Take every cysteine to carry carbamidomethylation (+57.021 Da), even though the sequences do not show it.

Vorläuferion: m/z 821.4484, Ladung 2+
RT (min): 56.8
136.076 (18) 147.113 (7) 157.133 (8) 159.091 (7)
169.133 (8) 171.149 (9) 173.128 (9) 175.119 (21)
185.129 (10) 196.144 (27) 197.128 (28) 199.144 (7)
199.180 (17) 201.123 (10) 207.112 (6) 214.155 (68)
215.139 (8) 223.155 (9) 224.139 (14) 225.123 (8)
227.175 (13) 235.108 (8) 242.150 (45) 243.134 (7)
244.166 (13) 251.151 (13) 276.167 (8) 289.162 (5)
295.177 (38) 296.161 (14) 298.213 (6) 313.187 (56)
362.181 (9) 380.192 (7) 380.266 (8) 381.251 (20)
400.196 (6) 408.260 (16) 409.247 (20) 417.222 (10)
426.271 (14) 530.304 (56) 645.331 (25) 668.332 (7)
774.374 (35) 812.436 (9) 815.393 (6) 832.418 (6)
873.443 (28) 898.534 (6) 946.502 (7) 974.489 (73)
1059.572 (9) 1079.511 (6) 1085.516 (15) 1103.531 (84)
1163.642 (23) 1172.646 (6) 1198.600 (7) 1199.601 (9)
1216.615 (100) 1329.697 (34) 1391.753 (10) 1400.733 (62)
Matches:
- QIAILETVEDIQNR: 99%
Molecular formula: C70H120N20O25 | Mass error: +5.4 ppm | Explained intensity: 76% | Backbone bonds with an ion: 12 of 13 | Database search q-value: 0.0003 | Order not fixed by the main ion series: Q1-I2
Ion assignments:
175.119	y1
289.162	y2
417.222	y3
530.304	y4
645.331	y5
774.374	y6
873.443	y7
974.489	y8
1103.531	y9
1216.615	y10
1329.697	y11
1400.733	y12
242.150	b2
313.187	b3
426.271	b4
400.196	y3-NH3
1085.516	y9-H2O
1198.600	y10-H2O
224.139	b2-H2O
225.123	b2-NH3
295.177	b3-H2O
296.161	b3-NH3
408.260	b4-H2O
409.247	b4-NH3
214.155	a2
812.436	p-H2O++
157.133	int(IA-CO)
173.128	int(TV-CO)
185.129	int(IA)
199.180	int(IL-CO)
201.123	int(TV)
215.139	int(LE-CO)
227.175	int(IL)
243.134	int(LE)
298.213	int(IAI)
1199.601	y10-H2O isotope

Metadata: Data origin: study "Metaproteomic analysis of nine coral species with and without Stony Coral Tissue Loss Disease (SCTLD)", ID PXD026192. The sample: organism: Dichocoenia stokesii; material: coral nubbin (tissue with skeleton). Digestion protease: trypsin. Data acquired on Orbitrap Fusion Lumos.